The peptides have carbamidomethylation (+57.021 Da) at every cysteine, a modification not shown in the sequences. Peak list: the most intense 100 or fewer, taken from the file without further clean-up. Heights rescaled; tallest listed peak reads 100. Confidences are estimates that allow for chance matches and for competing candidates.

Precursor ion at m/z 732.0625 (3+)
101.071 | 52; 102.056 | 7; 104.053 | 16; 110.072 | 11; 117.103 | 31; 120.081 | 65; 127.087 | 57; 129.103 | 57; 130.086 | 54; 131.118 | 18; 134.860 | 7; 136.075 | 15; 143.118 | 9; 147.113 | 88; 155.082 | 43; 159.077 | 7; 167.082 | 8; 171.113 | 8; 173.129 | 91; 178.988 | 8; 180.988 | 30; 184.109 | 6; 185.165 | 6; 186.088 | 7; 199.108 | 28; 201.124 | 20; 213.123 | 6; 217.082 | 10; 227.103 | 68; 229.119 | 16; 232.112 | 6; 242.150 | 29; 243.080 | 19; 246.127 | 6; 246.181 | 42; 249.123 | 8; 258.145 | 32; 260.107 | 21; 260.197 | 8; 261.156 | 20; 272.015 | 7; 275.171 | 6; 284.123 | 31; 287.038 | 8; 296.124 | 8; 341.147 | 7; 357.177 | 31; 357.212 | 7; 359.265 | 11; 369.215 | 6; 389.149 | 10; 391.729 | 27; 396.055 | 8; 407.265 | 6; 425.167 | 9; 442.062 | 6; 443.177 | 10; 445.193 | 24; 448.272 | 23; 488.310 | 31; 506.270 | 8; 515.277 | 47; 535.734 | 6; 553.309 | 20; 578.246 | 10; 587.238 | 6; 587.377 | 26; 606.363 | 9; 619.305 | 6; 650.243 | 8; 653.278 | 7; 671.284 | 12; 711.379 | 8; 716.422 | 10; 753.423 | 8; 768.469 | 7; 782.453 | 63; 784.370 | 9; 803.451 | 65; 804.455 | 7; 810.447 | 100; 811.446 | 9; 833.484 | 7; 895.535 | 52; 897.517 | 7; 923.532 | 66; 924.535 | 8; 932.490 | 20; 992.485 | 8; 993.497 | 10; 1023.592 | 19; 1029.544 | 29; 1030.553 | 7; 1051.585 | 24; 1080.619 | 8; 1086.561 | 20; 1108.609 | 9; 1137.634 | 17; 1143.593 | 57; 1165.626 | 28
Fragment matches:
ion	m/z
imm. Q	101.071
imm. E	102.056
a2	127.087
y1-H2O	129.103
y1-NH3	130.086
y1	147.113
b2	155.082
int TG	159.077
int QG	186.088
int PE-CO	199.108
int EV-CO	201.124
int ES	217.082
int PE	227.103
int EV	229.119
int LQ	242.150
y2	246.181
int TGV	258.145
b3	284.123
int GGPE	341.147
y3	359.265
int PESE	443.177
int ESEV	445.193
y4	488.310
y9-H2O 2+	506.270
y9 2+	515.277
b5	553.309
y5	587.377
int PESEVE	671.284
b7	711.379
y6	716.422
a8	782.453
y7	803.451
y7 13C	804.455
b8	810.447
b8 13C	811.446
a9	895.535
b9	923.532
b9 13C	924.535
y8	932.490
a10	1023.592
y9	1029.544
y9 13C	1030.553
b10	1051.585
a11	1080.619
y10	1086.561
b11	1108.609
a12	1137.634
y11	1143.593
b12	1165.626
Rank 1: GPEIRTGVLQGGPESEVEIVK (prob. 99%)
Elemental formula: C95H160N26O33; Theoretical neutral mass: 2193.1641 Da; Backbone bonds with an ion: 17 of 20; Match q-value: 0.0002; Precursor neutral mass: 2193.166 Da; Order not fixed by the main ion series: G1-P2, I4-R5, T6-G7

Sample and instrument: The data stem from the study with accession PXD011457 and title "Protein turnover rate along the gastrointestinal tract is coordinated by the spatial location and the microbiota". Species: Mus musculus. Sample details: treatment: germ-free. Enzymatic digestion was performed using trypsin. Precursor fragmentation: HCD.